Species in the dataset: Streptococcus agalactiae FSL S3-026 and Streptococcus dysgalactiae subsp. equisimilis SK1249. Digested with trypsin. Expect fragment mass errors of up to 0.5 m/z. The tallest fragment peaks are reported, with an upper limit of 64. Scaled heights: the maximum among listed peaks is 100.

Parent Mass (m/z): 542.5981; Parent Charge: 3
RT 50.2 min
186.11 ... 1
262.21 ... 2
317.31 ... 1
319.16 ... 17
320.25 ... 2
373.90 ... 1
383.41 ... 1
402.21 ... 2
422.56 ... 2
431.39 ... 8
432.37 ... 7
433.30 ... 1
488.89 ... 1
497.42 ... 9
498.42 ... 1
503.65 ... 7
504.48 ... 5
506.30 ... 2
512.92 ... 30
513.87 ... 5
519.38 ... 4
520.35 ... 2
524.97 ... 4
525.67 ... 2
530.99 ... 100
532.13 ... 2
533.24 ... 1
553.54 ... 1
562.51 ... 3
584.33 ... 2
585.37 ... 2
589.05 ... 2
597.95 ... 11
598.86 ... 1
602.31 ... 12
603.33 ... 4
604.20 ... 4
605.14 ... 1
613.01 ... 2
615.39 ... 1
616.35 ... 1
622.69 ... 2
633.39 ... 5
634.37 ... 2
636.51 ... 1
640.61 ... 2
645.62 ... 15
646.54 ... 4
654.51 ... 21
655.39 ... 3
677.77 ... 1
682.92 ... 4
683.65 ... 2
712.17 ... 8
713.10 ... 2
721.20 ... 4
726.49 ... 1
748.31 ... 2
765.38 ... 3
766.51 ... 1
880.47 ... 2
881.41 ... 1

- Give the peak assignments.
  y2 +SR = 262.21, y3 +G = 319.16, y5 +SI = 519.38, y6 +N = 633.39, y8(2+) +DL = 431.39, y9(2+) +Y = 512.92, y10(2+) +V = 562.51, y11(2+) +T = 613.01, b6 = 602.31, b7 +Y = 765.38, b8 +D = 880.47, b9(2+) +L = 497.42, b11(2+) +NS = 597.95, b12(2+) +I = 654.51, b13(2+) +G = 682.92, y13-18(2+) = 712.17, b6-18 = 584.33, b12-18(2+) = 645.62, y5+i = 520.35, b6+i = 603.33, y6+i = 634.37, b7+i = 766.51, b8+i = 881.41

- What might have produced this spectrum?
    ANSETVYDLNSIGSR: 99%

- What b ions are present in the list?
  b6, b7, b8, b9, b11, b12 and b13.

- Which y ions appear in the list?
  y2, y3, y5, y6, y8, y9, y10 and y11.

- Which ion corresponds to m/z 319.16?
  m/z 319.16 = y3; the last 3 residues (GSR), charge 1+.

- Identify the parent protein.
  Protein B (P09879, Streptococcus agalactiae), residues 64 to 78 (shared; other genes: 4).